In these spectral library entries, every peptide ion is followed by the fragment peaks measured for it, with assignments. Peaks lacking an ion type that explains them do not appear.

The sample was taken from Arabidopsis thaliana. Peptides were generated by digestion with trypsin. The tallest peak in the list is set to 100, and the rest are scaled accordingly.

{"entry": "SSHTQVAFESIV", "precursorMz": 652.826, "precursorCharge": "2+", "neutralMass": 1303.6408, "data": [[1169.537, 3, "b11-H2O"], [1074.481, 49, "b10"], [1056.471, 100, "b10-H2O"], [987.451, 33, "b9"], [858.407, 47, "b8"], [840.399, 8, "b8-H2O"], [830.415, 7, "a8"], [711.341, 81, "b7"], [693.329, 12, "b7-H2O"], [683.344, 5, "a7"], [640.303, 57, "b6"], [622.291, 8, "b6-H2O"], [612.306, 9, "a6"], [541.237, 26, "b5"], [528.740, 10, "b10-H2O++"], [523.221, 7, "b5-H2O"], [494.232, 3, "b9++"], [447.239, 2, "y4"], [429.707, 11, "b8++"], [413.178, 9, "b4"], [364.150, 5, "internal FES"], [356.175, 7, "b7++"], [346.139, 23, "internal FES-H2O"], [312.128, 5, "b3"], [277.117, 10, "internal FE"], [249.122, 1, "internal FE-CO"], [239.113, 1, "internal HT"], [231.169, 13, "y2"], [219.113, 7, "internal AF"], [217.082, 2, "internal ES"], [201.123, 10, "internal SI"], [199.071, 7, "internal ES-H2O"], [191.117, 5, "internal AF-CO"], [173.126, 16, "internal SI-CO"]]}
Conf.: 99%

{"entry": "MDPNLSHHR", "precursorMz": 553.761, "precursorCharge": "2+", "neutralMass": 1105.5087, "data": [[860.448, 37, "y7"], [843.429, 4, "y7-NH3"], [763.396, 24, "y6"], [746.370, 2, "y6-NH3"], [649.353, 23, "y5"], [549.280, 1, "internal PNLSH"], [536.268, 29, "y4"], [488.242, 9, "y8++"], [479.730, 2, "y8-NH3++"], [449.239, 10, "y3"], [440.215, 1, "internal DPNL"], [430.728, 100, "y7++"], [422.216, 10, "y7-NH3++"], [412.217, 1, "internal PNLS"], [382.201, 12, "y6++"], [325.186, 5, "internal PNL"], [312.177, 10, "y2"], [247.075, 6, "b2"], [219.081, 7, "a2"], [212.101, 15, "internal PN"], [184.108, 2, "internal PN-CO"], [175.119, 10, "y1"]]}
Conf.: 99%

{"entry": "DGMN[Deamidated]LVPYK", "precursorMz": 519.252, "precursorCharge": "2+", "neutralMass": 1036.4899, "data": [[922.477, 5, "y8"], [865.451, 4, "y7"], [734.406, 56, "y6"], [717.379, 3, "y6-NH3"], [619.374, 5, "y5"], [532.202, 3, "b5"], [506.296, 21, "y4"], [504.209, 1, "a5"], [433.224, 1, "y7++"], [425.238, 1, "internal N[Deamidated]LVP"], [407.227, 100, "y3"], [389.220, 3, "y3-H2O"], [360.154, 1, "internal MN[Deamidated]L"], [328.185, 2, "internal N[Deamidated]LV"], [310.175, 16, "y2"], [304.095, 3, "b3"], [292.166, 1, "y2-H2O"], [261.124, 12, "internal PY"], [233.126, 15, "internal PY-CO"], [229.118, 6, "internal N[Deamidated]L"], [201.122, 7, "internal N[Deamidated]L-CO"], [197.128, 2, "internal VP"], [173.056, 6, "b2"], [169.133, 4, "internal VP-CO"], [147.112, 10, "y1"], [145.060, 4, "a2"]]}
Conf.: 99%